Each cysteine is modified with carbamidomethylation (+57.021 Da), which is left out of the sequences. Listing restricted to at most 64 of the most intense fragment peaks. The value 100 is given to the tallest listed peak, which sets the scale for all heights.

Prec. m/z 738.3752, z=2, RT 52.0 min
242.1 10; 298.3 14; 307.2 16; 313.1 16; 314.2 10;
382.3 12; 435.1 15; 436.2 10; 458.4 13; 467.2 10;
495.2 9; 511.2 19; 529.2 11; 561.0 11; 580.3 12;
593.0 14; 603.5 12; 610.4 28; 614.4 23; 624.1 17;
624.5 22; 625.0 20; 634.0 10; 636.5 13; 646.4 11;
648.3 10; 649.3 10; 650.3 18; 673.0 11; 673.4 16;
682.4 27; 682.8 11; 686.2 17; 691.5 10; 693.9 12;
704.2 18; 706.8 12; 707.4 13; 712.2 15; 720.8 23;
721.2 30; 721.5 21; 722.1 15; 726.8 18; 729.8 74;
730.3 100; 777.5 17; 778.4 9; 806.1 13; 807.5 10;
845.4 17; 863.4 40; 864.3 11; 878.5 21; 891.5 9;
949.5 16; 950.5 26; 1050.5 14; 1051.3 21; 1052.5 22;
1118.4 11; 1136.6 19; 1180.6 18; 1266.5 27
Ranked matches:
1. LPSGATATQTLGACK (0.99)
Precursor error: -6.2 ppm
Share of listed intensity explained: 20%
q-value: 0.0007
Organism: Prymnesium parvum
Precursor neutral mass: 1474.736 Da
Peak assignments:
b3 298.3
y2 307.2
y4 435.1
b7-H2O 580.3
precursor-NH3++ 730.3
y7 777.5
y7 isotope 778.4
y8 878.5
y9 949.5
y10 1050.5

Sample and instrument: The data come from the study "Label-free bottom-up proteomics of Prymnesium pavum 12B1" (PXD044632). The sample comes from Prymnesium parvum. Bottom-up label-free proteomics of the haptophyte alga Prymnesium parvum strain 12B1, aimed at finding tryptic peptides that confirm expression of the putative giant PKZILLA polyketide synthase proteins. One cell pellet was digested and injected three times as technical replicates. Experimental condition: strain: 12B1; material: lyophilized cell pellet; extract: tryptic peptides (urea/SDS lysate). Protein cleavage by trypsin. The measurements used Orbitrap Fusion as the mass spectrometer and CID for fragmentation. Fragment masses are of low resolution, good to about 0.5 m/z.